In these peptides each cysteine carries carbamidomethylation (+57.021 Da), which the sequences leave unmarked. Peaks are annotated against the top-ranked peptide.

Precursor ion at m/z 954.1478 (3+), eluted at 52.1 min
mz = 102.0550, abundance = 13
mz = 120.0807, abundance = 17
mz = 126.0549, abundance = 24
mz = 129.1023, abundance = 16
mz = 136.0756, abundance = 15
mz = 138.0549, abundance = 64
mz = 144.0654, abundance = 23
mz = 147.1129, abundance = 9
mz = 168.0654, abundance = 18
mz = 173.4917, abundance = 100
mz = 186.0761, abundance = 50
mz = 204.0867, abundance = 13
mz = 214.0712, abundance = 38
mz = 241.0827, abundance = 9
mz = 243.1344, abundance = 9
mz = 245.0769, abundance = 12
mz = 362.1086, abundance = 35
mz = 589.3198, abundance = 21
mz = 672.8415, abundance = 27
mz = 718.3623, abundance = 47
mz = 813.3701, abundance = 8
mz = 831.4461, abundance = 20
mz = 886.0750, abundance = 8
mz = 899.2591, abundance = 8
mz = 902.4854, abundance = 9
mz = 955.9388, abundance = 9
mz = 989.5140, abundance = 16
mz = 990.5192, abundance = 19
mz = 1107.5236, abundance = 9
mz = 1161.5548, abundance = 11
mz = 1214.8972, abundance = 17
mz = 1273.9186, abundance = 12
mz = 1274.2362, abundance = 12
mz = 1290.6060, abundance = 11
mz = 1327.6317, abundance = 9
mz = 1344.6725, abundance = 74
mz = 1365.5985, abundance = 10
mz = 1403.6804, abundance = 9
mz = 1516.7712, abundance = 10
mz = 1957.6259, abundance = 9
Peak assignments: 147.1129 = y_1, 990.5192 = y_10, 1344.6725 = y_14, 672.8415 = y_14++, 1290.6060 = b_13, 1403.6804 = b_14, 1516.7712 = b_15, 129.1023 = y_1-H2O, 1327.6317 = y_14-NH3
Peptide: TKN(+0.98)GDSGMLVNTALLPDAANSNITSIGGK 40%; or TKNGDSGMLVN(+0.98)TALLPDAANSNITSIGGK 10%; or something else 50%
Neutral mass: 2859.422 Da

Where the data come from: Enzymatic digestion was performed using trypsin. Recorded with HCD fragmentation (instrument: Orbitrap Fusion).